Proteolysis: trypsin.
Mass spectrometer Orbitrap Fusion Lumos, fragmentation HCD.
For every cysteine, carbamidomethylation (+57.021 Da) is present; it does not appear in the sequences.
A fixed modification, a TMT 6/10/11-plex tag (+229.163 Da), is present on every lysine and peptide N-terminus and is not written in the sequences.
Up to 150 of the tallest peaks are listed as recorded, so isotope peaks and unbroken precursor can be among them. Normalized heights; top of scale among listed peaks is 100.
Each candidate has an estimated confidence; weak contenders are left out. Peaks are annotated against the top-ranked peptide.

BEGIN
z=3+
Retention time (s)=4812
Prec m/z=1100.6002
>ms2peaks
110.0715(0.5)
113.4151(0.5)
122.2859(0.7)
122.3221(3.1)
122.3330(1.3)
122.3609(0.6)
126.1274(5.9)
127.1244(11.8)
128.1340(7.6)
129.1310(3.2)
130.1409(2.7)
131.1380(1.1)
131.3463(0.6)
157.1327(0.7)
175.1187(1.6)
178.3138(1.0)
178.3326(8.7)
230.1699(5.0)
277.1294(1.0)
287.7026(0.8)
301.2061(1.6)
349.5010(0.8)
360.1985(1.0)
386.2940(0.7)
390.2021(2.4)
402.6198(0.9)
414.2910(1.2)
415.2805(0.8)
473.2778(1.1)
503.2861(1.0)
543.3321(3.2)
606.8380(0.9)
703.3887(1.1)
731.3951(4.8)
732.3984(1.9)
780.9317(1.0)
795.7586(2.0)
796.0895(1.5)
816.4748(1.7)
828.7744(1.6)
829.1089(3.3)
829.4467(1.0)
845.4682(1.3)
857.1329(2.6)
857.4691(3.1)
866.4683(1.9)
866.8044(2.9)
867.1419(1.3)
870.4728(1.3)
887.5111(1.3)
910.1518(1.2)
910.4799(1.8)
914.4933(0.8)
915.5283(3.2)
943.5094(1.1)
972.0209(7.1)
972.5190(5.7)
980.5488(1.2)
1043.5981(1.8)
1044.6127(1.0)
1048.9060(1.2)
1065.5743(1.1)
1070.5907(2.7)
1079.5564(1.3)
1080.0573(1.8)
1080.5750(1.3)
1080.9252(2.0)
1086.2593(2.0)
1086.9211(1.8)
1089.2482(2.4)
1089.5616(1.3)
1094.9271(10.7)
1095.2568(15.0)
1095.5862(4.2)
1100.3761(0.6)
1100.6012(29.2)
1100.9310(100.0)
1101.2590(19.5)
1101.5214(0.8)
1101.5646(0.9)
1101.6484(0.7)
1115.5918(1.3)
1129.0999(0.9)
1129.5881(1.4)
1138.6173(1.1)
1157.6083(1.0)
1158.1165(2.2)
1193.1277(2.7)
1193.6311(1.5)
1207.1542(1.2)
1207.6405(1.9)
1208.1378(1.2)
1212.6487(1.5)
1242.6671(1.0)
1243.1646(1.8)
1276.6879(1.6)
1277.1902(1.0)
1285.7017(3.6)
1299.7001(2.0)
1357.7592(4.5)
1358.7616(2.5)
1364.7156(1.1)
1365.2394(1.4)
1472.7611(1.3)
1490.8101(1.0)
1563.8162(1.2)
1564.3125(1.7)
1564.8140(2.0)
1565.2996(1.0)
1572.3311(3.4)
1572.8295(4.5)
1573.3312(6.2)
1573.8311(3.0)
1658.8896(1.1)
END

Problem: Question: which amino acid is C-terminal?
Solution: Arginine [R].

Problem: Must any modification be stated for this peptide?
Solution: Nope.

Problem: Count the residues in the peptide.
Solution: Residues: 25.

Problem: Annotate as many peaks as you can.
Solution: 126.1274 reporter ion, 127.1244 reporter ion, 128.1340 reporter ion, 129.1310 reporter ion, 130.1409 reporter ion, 131.1380 reporter ion, 175.1187 y1, 230.1699 whole tag, 360.1985 y4, 390.2021 b1, 473.2778 y5, 503.2861 b2, 606.8380 b8^2, 703.3887 y7, 731.3951 b4, 732.3984 b4+i, 816.4748 y8, 870.4728 b5-17, 887.5111 b5, 914.4933 b11^2, 915.5283 y9, 972.0209 b12^2, 972.5190 b12^2+i, 1043.5981 y10, 1079.5564 b14^2, 1080.0573 b14^2+i, 1094.9271 parent-17^3, 1095.2568 parent-17^3+i, 1095.5862 parent-17^3+2i, 1100.6012 parent^3, 1100.9310 parent^3+i, 1101.2590 parent^3+2i, 1129.0999 b15^2, 1157.6083 y19^2, 1158.1165 y19^2+i, 1193.1277 b16^2, 1193.6311 b16^2+i, 1207.1542 y20^2, 1212.6487 b8, 1242.6671 b17^2, 1243.1646 b17^2+i, 1276.6879 y21-17^2, 1277.1902 y21-17^2+i, 1357.7592 y13, 1358.7616 y13+i, 1364.7156 b19^2, 1472.7611 y14, 1490.8101 b22-17^2

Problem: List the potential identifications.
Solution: CLLDRVPEEEKDTNVQVLMVLGAGR (secure, 99%)

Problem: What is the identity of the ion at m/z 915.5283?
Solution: The annotation at m/z 915.5283 is y9, which stands for the last 9 residues (VLMVLGAGR), charge 1+.

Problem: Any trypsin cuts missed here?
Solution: Cleavage was missed after R5 and K11, for a total of 2.

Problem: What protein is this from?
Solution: Protein arginine N-methyltransferase 5 (PRMT5, O14744), residues 344 to 368.